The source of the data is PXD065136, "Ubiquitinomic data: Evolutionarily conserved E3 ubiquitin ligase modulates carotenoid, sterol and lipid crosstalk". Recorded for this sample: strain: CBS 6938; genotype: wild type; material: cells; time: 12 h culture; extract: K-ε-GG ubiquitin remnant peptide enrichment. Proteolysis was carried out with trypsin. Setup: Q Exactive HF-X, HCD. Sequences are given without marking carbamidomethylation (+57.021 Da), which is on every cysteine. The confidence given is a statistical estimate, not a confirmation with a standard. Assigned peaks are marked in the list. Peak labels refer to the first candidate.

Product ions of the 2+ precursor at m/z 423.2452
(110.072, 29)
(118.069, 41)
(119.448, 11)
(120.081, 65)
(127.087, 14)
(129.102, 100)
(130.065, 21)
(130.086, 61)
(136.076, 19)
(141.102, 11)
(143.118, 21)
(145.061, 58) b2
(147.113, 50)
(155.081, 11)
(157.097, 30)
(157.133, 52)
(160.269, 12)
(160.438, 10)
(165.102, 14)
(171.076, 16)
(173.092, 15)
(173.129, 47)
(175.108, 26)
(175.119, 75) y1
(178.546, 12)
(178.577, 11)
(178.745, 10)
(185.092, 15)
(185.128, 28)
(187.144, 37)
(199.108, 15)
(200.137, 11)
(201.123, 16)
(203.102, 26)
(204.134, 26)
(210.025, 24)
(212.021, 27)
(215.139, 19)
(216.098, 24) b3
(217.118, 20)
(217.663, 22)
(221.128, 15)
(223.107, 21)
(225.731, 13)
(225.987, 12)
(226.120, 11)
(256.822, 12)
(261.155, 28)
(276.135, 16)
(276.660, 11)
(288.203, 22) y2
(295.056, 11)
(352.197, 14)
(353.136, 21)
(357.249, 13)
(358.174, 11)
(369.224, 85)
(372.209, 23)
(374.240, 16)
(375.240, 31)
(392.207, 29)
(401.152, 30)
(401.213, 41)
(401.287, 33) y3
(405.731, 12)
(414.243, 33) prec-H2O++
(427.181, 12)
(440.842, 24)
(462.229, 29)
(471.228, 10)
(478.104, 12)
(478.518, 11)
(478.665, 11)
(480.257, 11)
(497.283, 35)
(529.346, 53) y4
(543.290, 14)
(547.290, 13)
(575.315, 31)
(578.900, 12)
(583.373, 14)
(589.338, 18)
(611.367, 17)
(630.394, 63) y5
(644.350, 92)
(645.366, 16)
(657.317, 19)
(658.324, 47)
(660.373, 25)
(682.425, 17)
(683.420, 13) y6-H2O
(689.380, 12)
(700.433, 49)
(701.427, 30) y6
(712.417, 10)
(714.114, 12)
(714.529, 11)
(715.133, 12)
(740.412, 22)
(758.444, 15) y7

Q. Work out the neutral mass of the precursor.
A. 844.476 Da; that is (m/z − 1.00728) times 2.

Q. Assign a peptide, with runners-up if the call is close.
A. SGATQILR
Assignment confidence: almost certain

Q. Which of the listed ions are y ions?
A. y1, y2, y3, y4, y5, y6 and y7.

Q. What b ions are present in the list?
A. b2 and b3.